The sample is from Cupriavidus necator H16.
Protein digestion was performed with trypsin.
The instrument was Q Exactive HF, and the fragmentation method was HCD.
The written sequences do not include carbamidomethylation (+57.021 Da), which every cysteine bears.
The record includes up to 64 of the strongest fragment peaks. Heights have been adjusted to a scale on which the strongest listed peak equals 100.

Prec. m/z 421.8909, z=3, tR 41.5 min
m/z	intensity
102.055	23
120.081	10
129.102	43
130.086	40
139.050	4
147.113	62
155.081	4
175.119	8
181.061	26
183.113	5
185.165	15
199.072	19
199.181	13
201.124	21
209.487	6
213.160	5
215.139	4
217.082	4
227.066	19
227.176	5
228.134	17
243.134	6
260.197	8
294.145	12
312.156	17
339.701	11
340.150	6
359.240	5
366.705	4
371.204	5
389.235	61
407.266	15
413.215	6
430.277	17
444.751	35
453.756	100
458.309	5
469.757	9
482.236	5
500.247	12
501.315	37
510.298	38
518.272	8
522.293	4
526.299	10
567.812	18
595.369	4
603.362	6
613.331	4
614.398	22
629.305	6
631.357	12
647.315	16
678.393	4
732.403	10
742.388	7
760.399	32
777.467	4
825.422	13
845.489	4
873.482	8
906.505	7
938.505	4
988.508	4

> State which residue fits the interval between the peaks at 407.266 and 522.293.
Gap 115.027: aspartate (D), residue mass 115.027.

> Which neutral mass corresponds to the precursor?
Computed: 1262.651 Da. Method: (m/z − 1.00728) × 3.

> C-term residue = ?
K, that is, lysine.

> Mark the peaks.
147.11 [y1], 260.20 [y2], 407.27 [y3], 522.29 [y4], 678.39 [y5], 339.70 [y5^2+], 777.47 [y6], 389.24 [y6^2+], 906.51 [y7], 453.76 [y7^2+], 510.30 [y8^2+], 567.81 [y9^2+], 129.10 [y1-H2O], 130.09 [y1-NH3], 444.75 [y7-H2O^2+], 227.07 [b2-H2O], 340.15 [b3-H2O], 102.06 [a1], 217.08 [a2], 215.14 [int(IE-CO)], 243.13 [int(IE)], 371.20 [int(VRD)], 500.25 [int(EVRD)], 518.27 [int(VRDF)], 120.08 [Imm-F]

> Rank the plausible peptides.
EDIEVRDFLK
Estimated probability: 0.99

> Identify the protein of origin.
Small ribosomal subunit protein uS3 (rpsC, Q0K625), residues 35 to 44.